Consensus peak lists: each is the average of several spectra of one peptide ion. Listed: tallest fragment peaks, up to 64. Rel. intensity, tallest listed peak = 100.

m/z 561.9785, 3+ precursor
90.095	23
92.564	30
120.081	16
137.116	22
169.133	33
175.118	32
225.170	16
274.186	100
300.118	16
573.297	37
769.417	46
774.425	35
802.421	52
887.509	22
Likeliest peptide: RLLTTCNIPVPSDVR - 90%
PTMs: none; Explained intensity: 66%; Cleavages seen: 5 of 14; Taxon: Escherichia coli
Assignments: y(1) at 175.118 | y(2) at 274.186 | int. PSD at 300.118 | y(5) at 573.297 | y(7) at 769.417 | a(7) at 774.425 | b(7) at 802.421

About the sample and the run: Derived from Escherichia coli. Fragmented by HCD.